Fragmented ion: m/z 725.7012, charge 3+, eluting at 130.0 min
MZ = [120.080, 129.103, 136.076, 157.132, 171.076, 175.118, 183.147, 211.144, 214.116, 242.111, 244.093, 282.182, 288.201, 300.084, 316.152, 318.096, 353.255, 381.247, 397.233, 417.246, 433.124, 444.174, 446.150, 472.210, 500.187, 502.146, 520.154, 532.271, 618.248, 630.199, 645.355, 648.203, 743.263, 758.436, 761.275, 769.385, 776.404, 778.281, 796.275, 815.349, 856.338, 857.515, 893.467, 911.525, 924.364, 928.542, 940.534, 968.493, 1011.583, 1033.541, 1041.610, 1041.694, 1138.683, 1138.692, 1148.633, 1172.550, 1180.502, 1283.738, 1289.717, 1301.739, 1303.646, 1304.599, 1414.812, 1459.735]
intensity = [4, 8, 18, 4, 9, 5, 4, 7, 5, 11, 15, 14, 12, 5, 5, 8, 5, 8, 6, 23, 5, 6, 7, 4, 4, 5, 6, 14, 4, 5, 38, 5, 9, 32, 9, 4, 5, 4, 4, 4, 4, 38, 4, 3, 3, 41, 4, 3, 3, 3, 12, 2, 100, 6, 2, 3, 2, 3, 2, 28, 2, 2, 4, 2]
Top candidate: [Acetyl]-AGADSDDSLYPIAVLIDELR 99%
Mods: acetylation on the N-terminus | Molecular formula: C95H151N23O35 | Mass error: +3.4 ppm | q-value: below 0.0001 | Residues whose order the peaks leave open: A1-G2, D4-S5, D6-S8
Marked peaks:
  175.118 y_1
  288.201 y_2
  417.246 y_3
  532.271 y_4
  645.355 y_5
  758.436 y_6
  857.515 y_7
  928.542 y_8
  1041.610 y_9
  1138.683 y_10
  1301.739 y_11
  1414.812 y_12
  171.076 b_2
  242.111 b_3
  444.174 b_5
  911.525 y_8-NH3
  1283.738 y_11-H2O
  856.338 b_9-H2O
  214.116 a_3
  183.147 int(PI-CO)
  211.144 int(PI)
  244.093 int(GAD)
  282.182 int(PIA)
  381.247 int(PIAV)
  136.076 imm. Y

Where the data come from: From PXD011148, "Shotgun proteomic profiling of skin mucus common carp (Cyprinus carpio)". Organism(s): Cyprinus carpio. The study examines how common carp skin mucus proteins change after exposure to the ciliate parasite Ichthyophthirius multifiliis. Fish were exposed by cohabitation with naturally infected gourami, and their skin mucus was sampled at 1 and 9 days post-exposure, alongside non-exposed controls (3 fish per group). Recorded for this sample: material: skin mucus; treatment: Ichthyophthirius multifiliis exposure by cohabitation; time: 1 day post-exposure; group: exposed 1 day. The digestion used trypsin. What were the spectra measured on? TripleTOF 5600.